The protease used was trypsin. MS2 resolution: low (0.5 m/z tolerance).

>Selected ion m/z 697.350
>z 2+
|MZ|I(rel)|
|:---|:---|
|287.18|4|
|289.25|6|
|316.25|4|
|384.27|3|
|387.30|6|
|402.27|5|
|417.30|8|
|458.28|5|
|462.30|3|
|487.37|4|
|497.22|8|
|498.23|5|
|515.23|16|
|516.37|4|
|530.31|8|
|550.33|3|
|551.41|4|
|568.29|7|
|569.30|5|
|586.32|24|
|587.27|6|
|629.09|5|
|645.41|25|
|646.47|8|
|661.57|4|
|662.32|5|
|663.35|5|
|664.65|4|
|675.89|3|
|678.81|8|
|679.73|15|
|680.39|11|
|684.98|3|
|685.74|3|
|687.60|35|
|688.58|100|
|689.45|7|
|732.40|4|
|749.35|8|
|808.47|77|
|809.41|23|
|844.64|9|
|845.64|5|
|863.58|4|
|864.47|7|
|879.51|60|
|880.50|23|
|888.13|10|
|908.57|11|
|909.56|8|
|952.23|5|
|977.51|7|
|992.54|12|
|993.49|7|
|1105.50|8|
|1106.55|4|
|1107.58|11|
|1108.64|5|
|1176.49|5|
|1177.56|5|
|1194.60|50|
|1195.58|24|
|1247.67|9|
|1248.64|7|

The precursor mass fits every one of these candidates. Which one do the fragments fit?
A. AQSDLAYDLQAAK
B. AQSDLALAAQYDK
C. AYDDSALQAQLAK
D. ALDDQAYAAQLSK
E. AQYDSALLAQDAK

A, i.e. AQSDLAYDLQAAK. The matched b and y ions number 21 for A, 12 for B, 5 for C, 2 for D and 8 for E.

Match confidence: near certain, 99%
Peaks accounted for: 287.18 = b3, 289.25 = y3, 384.27 = b4-H2O, 402.27 = b4, 417.30 = y4, 497.22 = b5-H2O, 515.23 = b5, 516.37 = b5 13C, 530.31 = y5, 568.29 = b6-H2O, 586.32 = b6, 587.27 = b6 13C, 645.41 = y6, 646.47 = y6 13C, 688.58 = prec-H2O(2+), 732.40 = b7-NH3, 749.35 = b7, 808.47 = y7, 809.41 = y7 13C, 864.47 = b8, 879.51 = y8, 880.50 = y8 13C, 977.51 = b9, 992.54 = y9, 993.49 = y9 13C, 1105.50 = b10, 1106.55 = b10 13C, 1107.58 = y10, 1108.64 = y10 13C, 1176.49 = b11, 1194.60 = y11, 1195.58 = y11 13C, 1247.67 = b12, 1248.64 = b12 13C